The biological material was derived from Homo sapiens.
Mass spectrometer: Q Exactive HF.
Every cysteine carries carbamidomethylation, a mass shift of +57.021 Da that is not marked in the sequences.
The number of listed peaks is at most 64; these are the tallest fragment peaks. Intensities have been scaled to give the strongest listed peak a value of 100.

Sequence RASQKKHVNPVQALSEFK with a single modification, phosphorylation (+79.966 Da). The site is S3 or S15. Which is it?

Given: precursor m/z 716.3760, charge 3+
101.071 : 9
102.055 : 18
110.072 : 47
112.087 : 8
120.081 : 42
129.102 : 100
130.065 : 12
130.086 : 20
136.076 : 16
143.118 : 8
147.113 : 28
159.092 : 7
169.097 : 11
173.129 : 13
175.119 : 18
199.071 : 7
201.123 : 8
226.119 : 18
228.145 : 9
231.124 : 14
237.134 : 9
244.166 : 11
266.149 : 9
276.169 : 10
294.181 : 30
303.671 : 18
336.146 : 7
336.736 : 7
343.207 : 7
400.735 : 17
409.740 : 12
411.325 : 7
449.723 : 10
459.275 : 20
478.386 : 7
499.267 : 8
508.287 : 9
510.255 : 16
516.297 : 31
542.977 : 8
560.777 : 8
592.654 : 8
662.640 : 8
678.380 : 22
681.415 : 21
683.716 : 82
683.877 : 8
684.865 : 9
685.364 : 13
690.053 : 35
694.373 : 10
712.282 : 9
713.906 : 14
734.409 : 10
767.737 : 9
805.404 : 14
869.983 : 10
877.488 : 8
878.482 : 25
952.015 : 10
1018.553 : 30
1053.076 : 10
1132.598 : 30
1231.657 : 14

The modified site is S3, giving RAS[+79.9663]QKKHVNPVQALSEFK. Compatible with y4 at 510.255, y9 at 1018.553 and y10 at 1132.598: S3. Not compatible: S15.

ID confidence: 99%
Fragment annotation:
- y1-H2O, 129.102
- p-H3PO4^3, 683.716
- imm. H, 110.072
- imm. F, 120.081
- b9-H3PO4^2, 516.297
- y2, 294.181
- y9, 1018.553
- y10, 1132.598
- y1, 147.113
- b16-H3PO4^2, 878.482
- b12-H3PO4^2, 678.380
- b6-H3PO4, 681.415
- y1-NH3, 130.086
- b8-H3PO4^2, 459.275
- imm. E, 102.055
- y4, 510.255
- y11, 1231.657
- b13-H3PO4^2, 713.906
- y7-NH3, 805.404
- y12^2+i, 685.364
- LS-CO internal, 173.129
- b7-H3PO4^2, 409.740
- b7-H2O^2, 449.723
- b17-H3PO4^2, 952.015
- y2-H2O, 276.169
- y6, 694.373
- y12^2, 684.865
- imm. Q, 101.071
- HV internal, 237.134
- b2, 228.145
- imm. R-NH3, 112.087
- LS internal, 201.123